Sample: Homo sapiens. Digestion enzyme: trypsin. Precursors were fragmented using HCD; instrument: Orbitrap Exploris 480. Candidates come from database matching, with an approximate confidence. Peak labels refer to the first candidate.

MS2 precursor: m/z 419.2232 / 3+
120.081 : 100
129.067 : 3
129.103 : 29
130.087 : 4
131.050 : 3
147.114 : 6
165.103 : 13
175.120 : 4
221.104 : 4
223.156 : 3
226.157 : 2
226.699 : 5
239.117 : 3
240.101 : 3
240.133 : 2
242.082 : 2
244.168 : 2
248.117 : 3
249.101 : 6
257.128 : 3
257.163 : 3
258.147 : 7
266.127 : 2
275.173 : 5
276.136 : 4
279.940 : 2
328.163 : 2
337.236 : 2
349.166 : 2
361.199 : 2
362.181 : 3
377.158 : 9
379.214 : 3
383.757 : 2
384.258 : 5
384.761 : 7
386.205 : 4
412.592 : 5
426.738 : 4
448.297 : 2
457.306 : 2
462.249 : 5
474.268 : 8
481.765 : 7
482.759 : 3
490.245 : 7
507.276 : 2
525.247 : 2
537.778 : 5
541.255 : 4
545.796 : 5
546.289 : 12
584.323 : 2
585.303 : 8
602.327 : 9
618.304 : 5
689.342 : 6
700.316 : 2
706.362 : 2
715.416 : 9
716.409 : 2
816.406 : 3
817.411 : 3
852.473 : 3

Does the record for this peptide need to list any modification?
No, none.

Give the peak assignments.
120.081 -> immonium F | 129.103 -> y1-H2O | 130.087 -> y1-NH3 | 147.114 -> y1 | 257.128 -> internal QQ | 257.163 -> y2-H2O | 258.147 -> y2-NH3 | 266.127 -> internal QH | 275.173 -> y2 | 276.136 -> b2 | 328.163 -> internal QAQ | 379.214 -> internal QHI | 386.205 -> y3-NH3 | 426.738 -> y7^2 | 474.268 -> y4 | 541.255 -> b4 | 546.289 -> y9-NH3^2 | 585.303 -> y5-NH3 | 602.327 -> y5 | 715.416 -> y6 | 852.473 -> y7

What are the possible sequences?
FQQHIQAQQK - 99%

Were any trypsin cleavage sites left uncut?
None were missed.

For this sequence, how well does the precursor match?
+0.7 ppm, based on a calculated m/z of 419.2229.

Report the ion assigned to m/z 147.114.
At m/z 147.114: y1, corresponding to the last residue (K), charge 1+.

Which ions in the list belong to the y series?
y1, y2, y4, y5, y6 and y7.